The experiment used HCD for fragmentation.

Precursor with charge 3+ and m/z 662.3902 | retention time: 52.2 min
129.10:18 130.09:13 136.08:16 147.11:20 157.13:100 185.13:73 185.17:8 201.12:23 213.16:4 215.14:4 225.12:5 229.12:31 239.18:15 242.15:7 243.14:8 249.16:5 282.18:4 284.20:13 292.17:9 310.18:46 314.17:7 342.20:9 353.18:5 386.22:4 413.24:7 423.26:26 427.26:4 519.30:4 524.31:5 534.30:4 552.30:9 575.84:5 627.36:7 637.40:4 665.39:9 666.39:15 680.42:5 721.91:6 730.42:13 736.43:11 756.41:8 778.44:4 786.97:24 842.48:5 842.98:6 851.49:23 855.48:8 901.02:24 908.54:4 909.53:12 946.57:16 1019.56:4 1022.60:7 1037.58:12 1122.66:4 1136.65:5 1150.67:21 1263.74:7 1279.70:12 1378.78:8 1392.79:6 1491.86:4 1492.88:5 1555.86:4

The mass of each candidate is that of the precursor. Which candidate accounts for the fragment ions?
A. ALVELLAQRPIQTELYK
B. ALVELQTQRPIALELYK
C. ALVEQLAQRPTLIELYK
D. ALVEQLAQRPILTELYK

Option B.

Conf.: 0.99
Fragment assignments:
ion	m/z
y1-18	129.10
y1-17	130.09
immonium Y	136.08
y1	147.11
a2	157.13
b2	185.13
int(LV-28)	185.17
int(VE-28)	201.12
int(LV)	213.16
int(EL-28)	215.14
int(EL-18)	225.12
int(VE)	229.12
int(LQ)	242.15
int(EL)	243.14
int(PIA)	282.18
b3	284.20
y2-18	292.17
y2	310.18
int(ALE)	314.17
int(LVE)	342.20
int(TQR)	386.22
b4	413.24
y3	423.26
int(IALE)	427.26
int(PIALE)	524.31
y4-18	534.30
y4	552.30
int(PIALEL)	637.40
y5	665.39
y11^2+	666.39
y12-17^2+	721.91
y12^2+	730.42
y6	736.43
y13-17^2+	778.44
y13^2+	786.97
y14-18^2+	842.48
y14-18^2+ isotope	842.98
y14^2+	851.49
y15^2+	901.02
y8	946.57
b10	1136.65